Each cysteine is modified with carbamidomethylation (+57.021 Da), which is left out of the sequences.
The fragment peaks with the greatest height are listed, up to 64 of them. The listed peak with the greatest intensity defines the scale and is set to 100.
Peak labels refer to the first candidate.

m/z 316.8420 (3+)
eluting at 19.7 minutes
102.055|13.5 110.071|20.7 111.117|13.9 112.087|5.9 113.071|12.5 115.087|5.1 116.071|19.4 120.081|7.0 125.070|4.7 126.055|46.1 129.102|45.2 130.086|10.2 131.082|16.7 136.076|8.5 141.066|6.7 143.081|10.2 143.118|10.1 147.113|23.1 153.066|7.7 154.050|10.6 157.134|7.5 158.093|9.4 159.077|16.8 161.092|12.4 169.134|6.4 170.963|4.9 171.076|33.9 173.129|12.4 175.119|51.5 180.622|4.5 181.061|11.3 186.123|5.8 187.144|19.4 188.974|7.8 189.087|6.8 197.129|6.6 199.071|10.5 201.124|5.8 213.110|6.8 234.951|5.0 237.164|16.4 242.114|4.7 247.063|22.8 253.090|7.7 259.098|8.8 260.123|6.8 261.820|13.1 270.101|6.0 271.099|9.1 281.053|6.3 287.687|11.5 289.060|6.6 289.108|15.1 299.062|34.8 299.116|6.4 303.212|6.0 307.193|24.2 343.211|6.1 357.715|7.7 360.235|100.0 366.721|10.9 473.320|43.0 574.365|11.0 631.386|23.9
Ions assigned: y1 175.119; y2 303.212; y3 360.235; y3++ 180.622; y4 473.320; y4++ 237.164; y5 574.365; y5++ 287.687; y6 631.386; y7++ 366.721; y1-NH3 158.093; y3-NH3 343.211; y6-H2O++ 307.193; y7-H2O++ 357.715; b2-H2O 199.071; a1 102.055; a2 189.087; internal TGT-H2O 242.114; internal TGT 260.123; imm R-NH3 112.087
Best hit: ESTGTIGKR
Match confidence: confident, 99%
Modifications: none
Formula: C38H69N13O15
Calculated mass: 947.5036 Da
Mass error: +0.6 ppm
Cleavages seen: 7 of 8
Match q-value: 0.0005
Neutral mass: 947.504 Da
Specificity: one end was not made by the enzyme
Stretches of unproven order: E1-S2

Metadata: The sample was taken from Arabidopsis thaliana. Cleaved with trypsin. Spectra were acquired by HCD fragmentation; the instrument was Q Exactive Plus.